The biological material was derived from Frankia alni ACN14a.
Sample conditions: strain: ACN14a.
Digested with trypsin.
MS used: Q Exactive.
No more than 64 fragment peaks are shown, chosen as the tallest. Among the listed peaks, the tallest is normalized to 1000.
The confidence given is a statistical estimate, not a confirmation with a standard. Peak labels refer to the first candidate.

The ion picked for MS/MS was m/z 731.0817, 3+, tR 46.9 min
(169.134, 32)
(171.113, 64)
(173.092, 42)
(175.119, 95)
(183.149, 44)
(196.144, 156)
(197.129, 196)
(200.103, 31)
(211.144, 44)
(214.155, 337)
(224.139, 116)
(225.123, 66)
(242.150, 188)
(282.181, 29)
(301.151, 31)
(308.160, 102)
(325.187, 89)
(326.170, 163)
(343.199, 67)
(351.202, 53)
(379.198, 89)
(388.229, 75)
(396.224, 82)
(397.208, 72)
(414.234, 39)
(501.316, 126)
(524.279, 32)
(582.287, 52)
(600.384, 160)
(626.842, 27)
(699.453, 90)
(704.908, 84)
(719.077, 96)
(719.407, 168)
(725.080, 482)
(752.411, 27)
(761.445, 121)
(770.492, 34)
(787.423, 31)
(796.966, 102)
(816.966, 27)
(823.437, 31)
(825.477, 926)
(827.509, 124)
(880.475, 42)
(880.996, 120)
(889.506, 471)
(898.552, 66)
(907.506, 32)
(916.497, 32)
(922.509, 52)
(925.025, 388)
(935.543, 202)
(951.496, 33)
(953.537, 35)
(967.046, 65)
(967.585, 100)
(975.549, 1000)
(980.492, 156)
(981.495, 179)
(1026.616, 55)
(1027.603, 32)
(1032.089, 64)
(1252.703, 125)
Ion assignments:
y1 +R: 175.119
y4 +AAA: 388.229
y5 +L: 501.316
y6 +V: 600.384
y7 +V: 699.453
y8 +A: 770.492
y9 +G: 827.509
y10 +A: 898.552
y11 +Q: 1026.616
y13 +PE: 1252.703
y14^2 +R: 704.908
y15^2 +L: 761.445
y16^2 +A: 796.966
y17^2 +G: 825.477
y18^2 +Q: 889.506
y19^2 +A: 925.025
y20^2 +T: 975.549
y21^2 +L: 1032.089
b2 +QL: 242.150
b3 +T: 343.199
b4 +A: 414.234
y17-NH3^2: 816.966
y18-NH3^2: 880.996
y20-NH3^2: 967.046
b2-H2O: 224.139
b2-NH3: 225.123
b3-H2O: 325.187
b3-NH3: 326.170
b4-H2O: 396.224
b4-NH3: 397.208
b5-H2O: 524.279
b6-NH3: 582.287
b9-NH3: 922.509
b16-H2O^2: 787.423
a2: 214.155
precursor-H2O^3: 725.080
int. AV: 171.113
int. TA: 173.092
int. AQ: 200.103
int. TAQ: 301.151
Assignment: QLTAQGALRPEQAGAVVLAAAR - 0.99
Modifications: none
Explained intensity: 77%
Bonds covered: 18 of 21
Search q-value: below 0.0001
Order not shown by the fragments: P10-E11